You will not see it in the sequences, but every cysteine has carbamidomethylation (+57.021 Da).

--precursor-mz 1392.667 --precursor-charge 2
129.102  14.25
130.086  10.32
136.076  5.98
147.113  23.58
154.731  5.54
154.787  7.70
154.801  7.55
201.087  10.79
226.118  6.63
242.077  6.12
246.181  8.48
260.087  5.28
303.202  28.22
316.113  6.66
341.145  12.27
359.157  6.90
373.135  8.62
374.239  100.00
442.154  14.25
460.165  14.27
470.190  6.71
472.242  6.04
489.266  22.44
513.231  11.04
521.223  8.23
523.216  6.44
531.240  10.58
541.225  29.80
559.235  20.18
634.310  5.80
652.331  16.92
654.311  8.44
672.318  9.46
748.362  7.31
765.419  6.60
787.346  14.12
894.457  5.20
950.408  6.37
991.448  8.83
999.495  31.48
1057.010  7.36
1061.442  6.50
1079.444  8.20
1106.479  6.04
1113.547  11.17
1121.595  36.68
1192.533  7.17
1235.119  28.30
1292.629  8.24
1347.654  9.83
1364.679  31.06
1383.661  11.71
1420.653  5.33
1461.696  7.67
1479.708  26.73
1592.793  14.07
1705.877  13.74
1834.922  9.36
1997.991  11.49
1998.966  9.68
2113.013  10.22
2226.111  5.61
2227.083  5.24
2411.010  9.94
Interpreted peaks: {"y1 +K": 147.113, "y2 +V": 246.181, "y3 +G": 303.202, "y4 +A": 374.239, "y5 +D": 489.266, "y6 +Y": 652.331, "y7 +L": 765.419, "y8 +E": 894.457, "y10 +AR": 1121.595, "y12 +QD": 1364.679, "y13 +D": 1479.708, "y14 +I": 1592.793, "y15 +L": 1705.877, "y16 +E": 1834.922, "y17 +Y": 1997.991, "y17++": 999.495, "y18 +D": 2113.013, "y18++": 1057.010, "y19 +I": 2226.111, "y19++": 1113.547, "y22++ +GSV": 1235.119, "y23++ +D": 1292.629, "b2 +AE": 201.087, "b3 +D": 316.113, "b4 +G": 373.135, "b5 +S": 460.165, "b6 +V": 559.235, "b7 +I": 672.318, "b8 +D": 787.346, "b9 +Y": 950.408, "b10 +E": 1079.444, "b11 +L": 1192.533, "b13 +ID": 1420.653, "y1-H2O": 129.102, "y1-NH3": 130.086, "y5-NH3": 472.242, "y12-NH3": 1347.654, "y13-H2O": 1461.696, "b5-H2O": 442.154, "b6-H2O": 541.225, "b7-H2O": 654.311, "b10-H2O": 1061.442, "a6": 531.240, "p-H2O++": 1383.661, "int(DGS-H2O)": 242.077, "int(DGS)": 260.087, "int(DGSV)": 359.157, "int(IDYE)": 521.223, "Y immonium": 136.076}
Shortlist:
- AEDGSVIDYELIDQDARELYDAGVK | 0.99
Modified residues: none | Molecular formula: C120H186N30O46 | Calculated monoisotopic mass: 2783.3137 Da | Bonds covered: 21 of 24 | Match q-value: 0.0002 | Protein match: Annexin A2 (Anxa2, P07356) | Position in protein: 180-204

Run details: The study covers Homo sapiens and Mus musculus. Experimental condition: strain: 4T1 (breast cancer cell line); material: exosomes from cell culture supernatant; extract: sequential ultracentrifugation, tryptic digest. Protein digestion was performed with trypsin. The fragments were produced by HCD.